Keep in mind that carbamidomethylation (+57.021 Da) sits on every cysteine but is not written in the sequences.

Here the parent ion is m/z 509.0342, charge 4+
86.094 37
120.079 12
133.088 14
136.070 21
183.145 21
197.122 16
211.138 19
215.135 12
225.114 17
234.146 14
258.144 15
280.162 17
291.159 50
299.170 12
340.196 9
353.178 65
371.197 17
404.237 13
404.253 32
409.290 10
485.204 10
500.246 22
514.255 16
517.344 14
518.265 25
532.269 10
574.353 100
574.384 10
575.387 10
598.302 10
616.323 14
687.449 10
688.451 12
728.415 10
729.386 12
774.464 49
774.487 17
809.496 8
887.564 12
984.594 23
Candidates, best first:
1. ELQFPLYGTPLSLGLIGSK (confidence 0.99)
PTMs: none | Molecular formula: C96H153N21O27 | Error: -8.2 ppm | Source protein: Ribonuclease J (rnj, P56185) | Protein positions: 221-239 | Stretches of unproven order: E1-Q3, P5-L6, Y7-T9, S18-K19
Marked peaks:
86.094 37 imm. L/I
120.079 12 imm. F
133.088 14 none
136.070 21 none
183.145 21 none
197.122 16 none
211.138 19 none
215.135 12 a2
225.114 17 none
234.146 14 y2
258.144 15 internal-SLG
280.162 17 none
291.159 50 y3
299.170 12 none
340.196 9 none
353.178 65 b3-H2O
371.197 17 b3
404.237 13 none
404.253 32 y4
409.290 10 none
485.204 10 none
500.246 22 b4-H2O
514.255 16 none
517.344 14 y5
518.265 25 b4
532.269 10 none
574.353 100 y6
574.384 10 none
575.387 10 none
598.302 10 b5-NH3
616.323 14 none
687.449 10 y7
688.451 12 none
728.415 10 b6
729.386 12 none
774.464 49 y8
774.487 17 none
809.496 8 none
887.564 12 y9
984.594 23 y10

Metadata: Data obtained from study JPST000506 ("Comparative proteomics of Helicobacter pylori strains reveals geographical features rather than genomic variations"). Experimental condition: organism: Helicobacter pylori. Protease for the digest: trypsin.